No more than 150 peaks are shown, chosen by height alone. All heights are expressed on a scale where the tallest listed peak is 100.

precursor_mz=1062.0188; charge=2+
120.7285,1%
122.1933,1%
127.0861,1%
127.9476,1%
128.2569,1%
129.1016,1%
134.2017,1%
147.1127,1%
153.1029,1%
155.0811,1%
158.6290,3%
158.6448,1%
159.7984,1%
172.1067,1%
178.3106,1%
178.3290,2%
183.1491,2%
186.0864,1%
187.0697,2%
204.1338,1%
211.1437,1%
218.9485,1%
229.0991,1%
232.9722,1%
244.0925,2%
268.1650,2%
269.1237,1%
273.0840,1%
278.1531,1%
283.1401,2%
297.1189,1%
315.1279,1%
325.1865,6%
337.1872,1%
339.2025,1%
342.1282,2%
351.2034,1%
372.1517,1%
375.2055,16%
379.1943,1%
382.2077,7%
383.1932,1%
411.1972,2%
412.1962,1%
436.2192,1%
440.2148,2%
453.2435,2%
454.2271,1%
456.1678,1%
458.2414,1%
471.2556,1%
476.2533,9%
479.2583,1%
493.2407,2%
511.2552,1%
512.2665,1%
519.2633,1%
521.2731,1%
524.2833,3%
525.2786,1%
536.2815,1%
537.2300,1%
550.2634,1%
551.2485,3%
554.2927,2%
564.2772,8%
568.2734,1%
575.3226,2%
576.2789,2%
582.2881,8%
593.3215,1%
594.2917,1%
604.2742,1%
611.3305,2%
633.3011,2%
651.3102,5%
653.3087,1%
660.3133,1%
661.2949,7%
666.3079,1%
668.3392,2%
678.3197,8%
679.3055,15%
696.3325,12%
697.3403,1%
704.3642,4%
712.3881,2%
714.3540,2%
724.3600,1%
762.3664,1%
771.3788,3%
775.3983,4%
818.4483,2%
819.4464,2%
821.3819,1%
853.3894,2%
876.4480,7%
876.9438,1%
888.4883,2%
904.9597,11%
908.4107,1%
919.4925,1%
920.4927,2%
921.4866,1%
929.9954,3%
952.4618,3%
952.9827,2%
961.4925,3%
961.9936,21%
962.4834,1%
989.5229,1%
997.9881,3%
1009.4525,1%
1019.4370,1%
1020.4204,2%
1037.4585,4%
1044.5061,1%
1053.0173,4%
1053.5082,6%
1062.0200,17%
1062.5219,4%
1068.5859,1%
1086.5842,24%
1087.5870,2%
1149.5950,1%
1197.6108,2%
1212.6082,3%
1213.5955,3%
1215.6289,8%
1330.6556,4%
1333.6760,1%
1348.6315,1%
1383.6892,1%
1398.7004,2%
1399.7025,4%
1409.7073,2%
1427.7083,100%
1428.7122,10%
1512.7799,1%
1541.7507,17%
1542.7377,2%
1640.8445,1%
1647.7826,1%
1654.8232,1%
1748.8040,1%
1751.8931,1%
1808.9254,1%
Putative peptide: GAGEGPLNPDEPTLAEVTPMK
Match confidence: 99%
Modifications: none
Molecular formula: C91H147N23O33S
Calculated monoisotopic mass: 2122.0252 Da
Explained intensity: 72%
Backbone bonds with an ion: 18 of 20
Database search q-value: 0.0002
Neutral mass: 2122.023 Da
Stretches of unproven order: G1-A2, P12-T13
Peak identities:
mz,ion
127.0861,internal GP-CO
129.1016,y1-H2O
147.1127,y1
155.0811,internal GP
183.1491,internal PL-CO
186.0864,b3
187.0697,internal GE
211.1437,internal PL
229.0991,internal PM
244.0925,internal GEG
268.1650,internal GPL
278.1531,y2
297.1189,b4-H2O
315.1279,b4
325.1865,internal PLN
342.1282,internal PDE
372.1517,b5
375.2055,y3
382.2077,internal GPLN
440.2148,internal LNPD
458.2414,y4-H2O
476.2533,y4
554.2927,a7
564.2772,b7-H2O
575.3226,y5
582.2881,b7
666.3079,internal PLNPDE
668.3392,a8
678.3197,b8-H2O
679.3055,b8-NH3
696.3325,b8
697.3403,b8 isotope
704.3642,y6
714.3540,y13++
762.3664,y14-H2O++
771.3788,y14++
775.3983,y7
876.4480,y16++
876.9438,y16++ isotope
888.4883,y8
904.9597,y17++
908.4107,b10
997.9881,y19++
1009.4525,a11
1019.4370,b11-H2O
1020.4204,b11-NH3
1037.4585,b11
1053.0173,p-H2O++
1053.5082,p-NH3++
1062.0200,p++
1062.5219,p++ isotope
1068.5859,y10-H2O
1086.5842,y10
1087.5870,y10 isotope
1197.6108,y11-H2O
1215.6289,y11
1330.6556,y12
1348.6315,b14
1409.7073,y13-H2O
1427.7083,y13
1428.7122,y13 isotope
1541.7507,y14
1647.7826,b17
1654.8232,y15
1751.8931,y16
1808.9254,y17

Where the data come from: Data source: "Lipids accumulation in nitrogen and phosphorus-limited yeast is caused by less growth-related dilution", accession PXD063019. Organisms in this study: Yarrowia lipolytica and Rhodotorula toruloides. Experimental condition: strain: IFO0880; material: cells; method: label-free data-dependent acquisition, Orbitrap Fusion Lumos. Proteolysis: trypsin. MS/MS fragmentation: HCD.